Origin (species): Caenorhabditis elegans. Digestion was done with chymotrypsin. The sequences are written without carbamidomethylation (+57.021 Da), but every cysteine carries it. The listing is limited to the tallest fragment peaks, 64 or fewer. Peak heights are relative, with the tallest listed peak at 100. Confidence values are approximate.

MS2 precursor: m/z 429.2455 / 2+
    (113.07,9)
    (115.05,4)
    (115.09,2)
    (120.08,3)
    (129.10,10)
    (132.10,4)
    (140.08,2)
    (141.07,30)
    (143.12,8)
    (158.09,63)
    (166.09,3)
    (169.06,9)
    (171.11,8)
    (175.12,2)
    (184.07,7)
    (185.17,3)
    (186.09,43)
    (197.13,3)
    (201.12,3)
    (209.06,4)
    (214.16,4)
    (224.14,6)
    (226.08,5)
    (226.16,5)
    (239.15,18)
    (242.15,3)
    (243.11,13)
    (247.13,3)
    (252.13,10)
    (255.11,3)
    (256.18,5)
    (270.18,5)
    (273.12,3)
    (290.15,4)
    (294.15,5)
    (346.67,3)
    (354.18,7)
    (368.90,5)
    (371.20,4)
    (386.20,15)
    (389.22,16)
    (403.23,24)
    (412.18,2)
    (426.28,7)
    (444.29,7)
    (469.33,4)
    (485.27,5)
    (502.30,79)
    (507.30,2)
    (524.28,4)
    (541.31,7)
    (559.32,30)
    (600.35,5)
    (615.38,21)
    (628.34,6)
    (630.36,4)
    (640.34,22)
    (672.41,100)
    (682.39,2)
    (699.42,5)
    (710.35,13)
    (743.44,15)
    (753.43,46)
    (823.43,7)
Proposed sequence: NAGIVRDL - secure
Monoisotopic mass: 856.4767 Da | Precursor mass error: -0.3 ppm | Explained intensity: 56% | Bonds covered: 7 of 7 | Protein: Malate dehydrogenase, mitochondrial (mdh-2, O02640)
Fragment ions: 132.10: y1, 143.12: int. GI-28, 158.09: a2, 169.06: b2-17, 171.11: int. GI, 186.09: b2, 226.08: b3-17, 242.15: int. AGI, 243.11: b3, 247.13: y2, 256.18: int. VR, 270.18: int. GIV, 371.20: int. VRD, 386.20: y3-17, 403.23: y3, 426.28: int. GIVR, 485.27: y4-17, 502.30: y4, 615.38: y5, 672.41: y6, 743.44: y7